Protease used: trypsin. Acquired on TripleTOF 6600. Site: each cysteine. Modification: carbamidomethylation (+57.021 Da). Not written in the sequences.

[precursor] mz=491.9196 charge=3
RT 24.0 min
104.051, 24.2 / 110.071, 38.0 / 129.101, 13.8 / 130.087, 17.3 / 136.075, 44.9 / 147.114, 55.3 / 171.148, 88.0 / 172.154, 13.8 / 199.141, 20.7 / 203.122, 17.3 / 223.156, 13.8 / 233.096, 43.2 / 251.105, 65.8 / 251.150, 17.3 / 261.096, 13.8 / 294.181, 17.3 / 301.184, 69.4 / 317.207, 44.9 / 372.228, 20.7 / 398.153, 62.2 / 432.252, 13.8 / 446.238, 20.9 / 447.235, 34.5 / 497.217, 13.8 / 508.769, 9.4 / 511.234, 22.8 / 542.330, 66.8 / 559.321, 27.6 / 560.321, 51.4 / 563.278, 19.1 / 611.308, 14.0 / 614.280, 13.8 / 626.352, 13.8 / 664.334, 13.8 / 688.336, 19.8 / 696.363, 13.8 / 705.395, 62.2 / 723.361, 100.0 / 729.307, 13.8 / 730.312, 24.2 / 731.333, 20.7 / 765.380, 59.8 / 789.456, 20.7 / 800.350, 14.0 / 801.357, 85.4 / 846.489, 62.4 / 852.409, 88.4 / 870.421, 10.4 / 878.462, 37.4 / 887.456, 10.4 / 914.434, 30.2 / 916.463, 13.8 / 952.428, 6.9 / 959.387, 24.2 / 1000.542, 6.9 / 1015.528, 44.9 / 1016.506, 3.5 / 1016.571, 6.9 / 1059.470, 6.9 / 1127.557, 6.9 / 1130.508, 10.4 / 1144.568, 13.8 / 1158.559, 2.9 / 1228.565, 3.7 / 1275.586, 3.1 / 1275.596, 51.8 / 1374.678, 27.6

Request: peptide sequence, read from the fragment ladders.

Precursor neutral mass is 1472.737 Da (m/z 491.9196, charge state 3+).

y series read C-terminus first; origin at water plus a proton (19.018):
y1 147.114: +128.096 = K
y 432.252: +285.138 = a gap consistent with E + R, or V + W
y 563.278: +131.026 = M
y 664.334: +101.056 = T
y 765.380: +101.046 = T
y 878.462: +113.082 = L/I
y 1015.528: +137.066 = H
y 1144.568: +129.040 = E
y 1275.596: +131.028 = M
y 1374.678: +99.082 = V
Between the last y ion and the whole peptide (MH+): 99.07 = V

Take a proton (1.007) as the start and read the b series from the N-terminus:
b2 199.141: +198.134 = a gap consistent with V + V
b 1228.565: +1029.424 = a stretch of undetermined residues
Gap from the last b ion to MH+ - H2O: 227.17 = a gap consistent with K + V

Joining the ladders at b 1228.565 and y 432.252: 186.07 = a gap consistent with W, or A + D, or E + G
Joining the ladders at b 1228.565 and y 147.114: 99.07 = V

So far the sequence reads VVMEHLTTM(186.07 Da)VK, with masses in place of the unread parts. Mass does not tell L from I, so L stands for either.

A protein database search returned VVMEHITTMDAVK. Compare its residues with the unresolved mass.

- DA: calculated 186.064, observed 186.07
The whole peptide comes to 1472.737 Da, against 1472.737 measured.

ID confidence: confident
Peaks accounted for:
y1+	147.11
y4+	432.25
y5+	563.28
y6+	664.33
y7+	765.38
y8+	878.46
y9+	1015.53
y10+	1144.57
y11+	1275.60
y12+	1374.68
b2+	199.14
b11+	1228.57
y1-H2O+	129.10
y1-NH3+	130.09
y10-NH3+	1127.56
b8-H2O++	447.24
a2+	171.15
internal-VMEH	497.22
internal-MEHI	511.23
immonium M	104.05
immonium H	110.07